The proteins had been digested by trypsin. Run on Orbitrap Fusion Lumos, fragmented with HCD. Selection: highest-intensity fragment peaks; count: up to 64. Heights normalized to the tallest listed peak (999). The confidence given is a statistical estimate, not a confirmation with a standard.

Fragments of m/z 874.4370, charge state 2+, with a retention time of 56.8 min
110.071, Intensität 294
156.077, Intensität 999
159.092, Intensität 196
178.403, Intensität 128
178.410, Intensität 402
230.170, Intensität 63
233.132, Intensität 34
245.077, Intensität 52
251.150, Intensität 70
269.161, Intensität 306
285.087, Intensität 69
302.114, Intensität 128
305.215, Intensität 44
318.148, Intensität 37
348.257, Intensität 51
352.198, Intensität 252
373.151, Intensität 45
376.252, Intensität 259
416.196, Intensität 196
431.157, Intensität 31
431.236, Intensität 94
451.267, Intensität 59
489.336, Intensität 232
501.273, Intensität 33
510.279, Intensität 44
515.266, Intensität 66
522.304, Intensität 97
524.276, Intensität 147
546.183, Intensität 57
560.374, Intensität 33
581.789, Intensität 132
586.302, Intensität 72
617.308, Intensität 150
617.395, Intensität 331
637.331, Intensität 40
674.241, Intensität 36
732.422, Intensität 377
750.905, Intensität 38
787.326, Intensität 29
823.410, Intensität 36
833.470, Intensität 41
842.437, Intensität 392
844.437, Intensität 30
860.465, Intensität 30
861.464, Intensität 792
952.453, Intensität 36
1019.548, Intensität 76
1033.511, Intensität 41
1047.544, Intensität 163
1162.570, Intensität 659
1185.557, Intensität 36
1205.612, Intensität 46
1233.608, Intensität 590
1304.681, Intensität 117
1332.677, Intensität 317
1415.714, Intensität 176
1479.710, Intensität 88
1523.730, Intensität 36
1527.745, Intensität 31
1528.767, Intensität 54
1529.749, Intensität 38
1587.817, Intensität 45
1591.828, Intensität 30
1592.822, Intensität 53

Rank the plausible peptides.
  (+304.21)-ALQDEWDAVM(+15.99)LH - 99%

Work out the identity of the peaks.
110.071	immonium H
156.077	y1
159.092	immonium W
245.077	int DE
251.150	y2-18
269.161	y2
302.114	int WD
305.215	intact tag
318.148	int AVM(+15.99)
348.257	a1
352.198	y3-64
373.151	int WDA
376.252	b1
416.196	y3
431.157	int DEW
431.236	int AVM(+15.99)L
451.267	y4-64
489.336	b2
515.266	y4
522.304	y5-64
546.183	int DEWD
586.302	y5
617.395	b3
637.331	y6-64
732.422	b4
823.410	y7-64
833.470	a5
842.437	precursor-64^2
844.437	b5-17
861.464	b5
952.453	y8-64
1019.548	a6
1047.544	b6
1162.570	b7
1205.612	a8
1233.608	b8
1304.681	a9
1332.677	b9
1415.714	b10-64
1479.710	b10